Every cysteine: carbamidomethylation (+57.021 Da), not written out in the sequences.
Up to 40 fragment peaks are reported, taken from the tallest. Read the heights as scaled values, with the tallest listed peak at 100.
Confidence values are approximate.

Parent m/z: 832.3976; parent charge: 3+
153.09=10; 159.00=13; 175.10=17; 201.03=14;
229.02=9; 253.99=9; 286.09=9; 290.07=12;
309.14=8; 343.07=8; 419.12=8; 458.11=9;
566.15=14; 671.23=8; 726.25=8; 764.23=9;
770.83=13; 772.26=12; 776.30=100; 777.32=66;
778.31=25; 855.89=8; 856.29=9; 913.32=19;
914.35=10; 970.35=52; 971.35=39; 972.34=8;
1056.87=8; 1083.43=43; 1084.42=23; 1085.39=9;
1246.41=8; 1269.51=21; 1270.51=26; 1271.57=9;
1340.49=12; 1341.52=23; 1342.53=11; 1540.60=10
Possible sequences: unidentified

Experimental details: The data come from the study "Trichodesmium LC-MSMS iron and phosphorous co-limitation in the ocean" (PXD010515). Derived from Trichodesmium erythraeum IMS101. Recorded for this sample: strain: IMS101. Peptides were generated by digestion with trypsin. Tandem mass spectra were obtained on Orbitrap Fusion. Fragment masses are of low resolution, good to about 0.5 m/z.